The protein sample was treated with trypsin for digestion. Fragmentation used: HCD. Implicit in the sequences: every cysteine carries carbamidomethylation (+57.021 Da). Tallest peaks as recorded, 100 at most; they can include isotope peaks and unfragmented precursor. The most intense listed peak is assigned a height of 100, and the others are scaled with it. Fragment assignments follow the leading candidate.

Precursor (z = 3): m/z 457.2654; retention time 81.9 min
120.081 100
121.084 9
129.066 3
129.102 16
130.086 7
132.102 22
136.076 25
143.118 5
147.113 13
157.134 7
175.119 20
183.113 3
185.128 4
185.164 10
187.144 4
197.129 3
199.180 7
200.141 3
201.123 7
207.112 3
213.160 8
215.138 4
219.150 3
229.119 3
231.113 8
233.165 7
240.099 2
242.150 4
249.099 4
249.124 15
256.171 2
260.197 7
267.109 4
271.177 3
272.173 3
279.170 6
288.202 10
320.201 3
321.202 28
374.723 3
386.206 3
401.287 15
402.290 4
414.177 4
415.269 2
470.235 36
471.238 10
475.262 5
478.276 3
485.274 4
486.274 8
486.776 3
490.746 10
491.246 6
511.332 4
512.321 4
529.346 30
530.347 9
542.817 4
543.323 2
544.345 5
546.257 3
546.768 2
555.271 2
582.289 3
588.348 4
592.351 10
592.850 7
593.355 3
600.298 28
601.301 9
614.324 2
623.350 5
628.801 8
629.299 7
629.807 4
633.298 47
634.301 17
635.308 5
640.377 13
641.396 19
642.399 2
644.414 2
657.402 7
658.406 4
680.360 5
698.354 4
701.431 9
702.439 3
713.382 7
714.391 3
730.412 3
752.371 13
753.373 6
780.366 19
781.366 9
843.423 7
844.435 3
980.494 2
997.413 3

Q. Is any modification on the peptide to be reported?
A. Modifications to report: none.

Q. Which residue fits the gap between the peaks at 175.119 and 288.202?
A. The gap amounts to 113.083; the matching residue is leucine or isoleucine (L/I) at residue mass 113.084.

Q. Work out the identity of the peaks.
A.
- y(1), 175.12
- y(2), 288.20
- y(3), 401.29
- y(4), 529.35
- y(5), 657.40
- b(3), 386.21
- b(4), 485.27
- b(5), 600.30
- b(6), 713.38
- y(2)-17, 271.18
- y(4)-18, 511.33
- y(4)-17, 512.32
- y(5)-17, 640.38
- b(2)-18^2+, 120.08
- b(5)-18, 582.29
- y(3) 13C, 402.29
- y(4) 13C, 530.35
- b(5) 13C, 601.30
- y(5) 13C, 658.41
- b(6) 13C, 714.39

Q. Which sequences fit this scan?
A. KQEVDLQQLIR [99%]

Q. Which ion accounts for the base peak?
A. For m/z 120.081, the assignment is b(2)-18^2+: the first 2 residues (KQ), charge 2+ after loss of water.

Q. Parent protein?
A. Gasdermin-E (GSDME, O60443), residues 120 to 130.